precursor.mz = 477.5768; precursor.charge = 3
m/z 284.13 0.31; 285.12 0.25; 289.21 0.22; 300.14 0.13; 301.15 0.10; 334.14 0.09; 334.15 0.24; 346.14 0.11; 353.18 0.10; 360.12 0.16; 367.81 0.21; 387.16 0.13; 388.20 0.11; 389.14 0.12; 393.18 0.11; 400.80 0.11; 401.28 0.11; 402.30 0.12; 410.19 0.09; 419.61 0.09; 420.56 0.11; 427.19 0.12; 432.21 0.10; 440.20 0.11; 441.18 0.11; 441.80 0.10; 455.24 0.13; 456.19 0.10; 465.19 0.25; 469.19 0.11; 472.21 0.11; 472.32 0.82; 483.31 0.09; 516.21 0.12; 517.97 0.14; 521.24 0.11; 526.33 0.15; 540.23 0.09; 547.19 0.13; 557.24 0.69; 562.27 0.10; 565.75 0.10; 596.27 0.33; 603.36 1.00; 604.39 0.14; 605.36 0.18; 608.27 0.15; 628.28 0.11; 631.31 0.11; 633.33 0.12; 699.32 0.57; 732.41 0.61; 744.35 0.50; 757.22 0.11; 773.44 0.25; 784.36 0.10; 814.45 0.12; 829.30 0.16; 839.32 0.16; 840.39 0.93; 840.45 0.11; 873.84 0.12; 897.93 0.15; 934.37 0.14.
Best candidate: APDAMAAAEMALIR
Assignment confidence: 0.99
Backbone bonds with an ion: 7 of 13
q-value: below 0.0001
From protein: DNA polymerase III subunit gamma/tau (dnaX, A0A0H3C6E2)
Position in protein: 401-414
Protein's organism: Caulobacter vibrioides
Precursor neutral mass: 1429.709 Da
Order taken from the database: A1-D3, A4-A6, L12-R14
Interpreted peaks:
m/z 284.13 0.31 b_3+; 285.12 0.25 ?; 289.21 0.22 ?; 300.14 0.13 ?; 301.15 0.10 ?; 334.14 0.09 ?; 334.15 0.24 ?; 346.14 0.11 ?; 353.18 0.10 ?; 360.12 0.16 ?; 367.81 0.21 ?; 387.16 0.13 ?; 388.20 0.11 ?; 389.14 0.12 ?; 393.18 0.11 ?; 400.80 0.11 ?; 401.28 0.11 y_3+; 402.30 0.12 ?; 410.19 0.09 ?; 419.61 0.09 ?; 420.56 0.11 ?; 427.19 0.12 ?; 432.21 0.10 ?; 440.20 0.11 ?; 441.18 0.11 ?; 441.80 0.10 ?; 455.24 0.13 ?; 456.19 0.10 ?; 465.19 0.25 ?; 469.19 0.11 ?; 472.21 0.11 ?; 472.32 0.82 y_4+; 483.31 0.09 ?; 516.21 0.12 ?; 517.97 0.14 ?; 521.24 0.11 ?; 526.33 0.15 ?; 540.23 0.09 ?; 547.19 0.13 ?; 557.24 0.69 b_6+; 562.27 0.10 ?; 565.75 0.10 ?; 596.27 0.33 ?; 603.36 1.00 y_5+; 604.39 0.14 ?; 605.36 0.18 ?; 608.27 0.15 ?; 628.28 0.11 b_7+; 631.31 0.11 ?; 633.33 0.12 ?; 699.32 0.57 b_8+; 732.41 0.61 y_6+; 744.35 0.50 ?; 757.22 0.11 ?; 773.44 0.25 ?; 784.36 0.10 ?; 814.45 0.12 ?; 829.30 0.16 ?; 839.32 0.16 ?; 840.39 0.93 ?; 840.45 0.11 ?; 873.84 0.12 ?; 897.93 0.15 ?; 934.37 0.14 ?.

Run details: Source organism: Caulobacter vibrioides NA1000. Conditions of this sample: strain: NA1000; material: whole cells. Protein digestion was performed with trypsin. Tandem mass spectra were obtained on timsTOF Pro.